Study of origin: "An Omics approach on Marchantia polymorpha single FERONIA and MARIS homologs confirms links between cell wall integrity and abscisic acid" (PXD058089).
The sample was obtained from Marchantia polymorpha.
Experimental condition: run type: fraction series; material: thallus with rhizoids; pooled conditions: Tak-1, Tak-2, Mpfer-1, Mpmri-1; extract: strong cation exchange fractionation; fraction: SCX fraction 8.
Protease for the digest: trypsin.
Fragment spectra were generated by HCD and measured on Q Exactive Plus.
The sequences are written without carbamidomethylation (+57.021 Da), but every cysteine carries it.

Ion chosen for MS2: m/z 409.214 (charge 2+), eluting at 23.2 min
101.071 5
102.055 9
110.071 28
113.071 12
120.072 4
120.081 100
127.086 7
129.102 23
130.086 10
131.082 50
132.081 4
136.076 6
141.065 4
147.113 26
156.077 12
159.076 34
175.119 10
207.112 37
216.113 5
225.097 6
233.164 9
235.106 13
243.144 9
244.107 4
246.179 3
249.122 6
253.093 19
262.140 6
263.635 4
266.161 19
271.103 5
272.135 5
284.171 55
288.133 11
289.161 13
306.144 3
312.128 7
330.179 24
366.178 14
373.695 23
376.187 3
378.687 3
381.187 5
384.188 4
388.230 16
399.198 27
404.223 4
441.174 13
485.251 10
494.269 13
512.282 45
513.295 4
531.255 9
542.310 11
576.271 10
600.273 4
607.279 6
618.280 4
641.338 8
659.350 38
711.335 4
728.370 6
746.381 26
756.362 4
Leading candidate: ASFLDHK
Match confidence: 99%
Formula: C37H56N10O11; Cleavages seen: 6 of 6; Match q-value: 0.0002; Measured neutral mass: 816.413 Da; Residues whose order the peaks leave open: none
Fragment assignments: 120.081 imm F; 284.171 y2; 131.082 a2; 512.282 y4; 659.350 y5; 207.112 internal SF-CO; 159.076 b2; 110.071 imm H; 399.198 y3; 147.113 y1; 746.381 y6; 330.179 y5^2+; 373.695 y6^2+; 129.102 y1-H2O; 253.093 internal DH; 266.161 y2-H2O; 366.178 internal LDH; 494.269 y4-H2O; 235.106 internal SF; 288.133 b3-H2O; 130.086 y1-NH3; 641.338 y5-H2O; 728.370 y6-H2O; 225.097 internal DH-CO; 381.187 y3-H2O; 141.065 b2-H2O; 306.144 b3; 376.187 internal FLD